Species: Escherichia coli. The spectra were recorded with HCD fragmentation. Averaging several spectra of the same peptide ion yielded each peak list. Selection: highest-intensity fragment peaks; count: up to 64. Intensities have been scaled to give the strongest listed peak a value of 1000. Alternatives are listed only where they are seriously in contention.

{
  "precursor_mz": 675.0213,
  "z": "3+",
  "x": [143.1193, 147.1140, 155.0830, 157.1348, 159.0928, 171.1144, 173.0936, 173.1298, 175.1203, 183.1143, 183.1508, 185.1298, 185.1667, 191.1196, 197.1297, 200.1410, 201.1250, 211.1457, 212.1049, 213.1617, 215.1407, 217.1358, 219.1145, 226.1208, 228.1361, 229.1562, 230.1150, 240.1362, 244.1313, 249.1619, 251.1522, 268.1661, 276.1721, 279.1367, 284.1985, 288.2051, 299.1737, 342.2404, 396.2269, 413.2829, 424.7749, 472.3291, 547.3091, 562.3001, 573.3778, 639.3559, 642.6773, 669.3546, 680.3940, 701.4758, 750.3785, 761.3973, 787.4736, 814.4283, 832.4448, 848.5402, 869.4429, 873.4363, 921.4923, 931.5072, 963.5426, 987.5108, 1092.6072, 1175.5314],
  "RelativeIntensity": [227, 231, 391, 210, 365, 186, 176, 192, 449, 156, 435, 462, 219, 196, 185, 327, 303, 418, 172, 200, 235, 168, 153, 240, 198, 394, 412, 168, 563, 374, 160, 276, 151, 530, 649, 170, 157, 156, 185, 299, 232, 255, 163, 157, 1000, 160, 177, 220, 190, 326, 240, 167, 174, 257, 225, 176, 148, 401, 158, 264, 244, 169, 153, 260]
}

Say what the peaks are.
y5 = 573.3778 | y1 = 175.1203 | b2 = 155.0830 | y6 = 701.4758 | b3 = 268.1661 | b10 = 1175.5314 | y13^2 = 814.4283 | y4 = 472.3291 | y12^2 = 750.3785 | y7^2 = 424.7749 | precursor-NH3^3 = 669.3546 | b4 = 396.2269 | y16^3 = 642.6773 | y7 = 848.5402 | y2 = 288.2051 | b6 = 639.3559 | GLQ internal = 299.1737 | y9 = 1092.6072 | y14-H2O^2 = 869.4429

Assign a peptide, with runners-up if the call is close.
* PGLQKDYEEDFKTALLR, near certain, 99%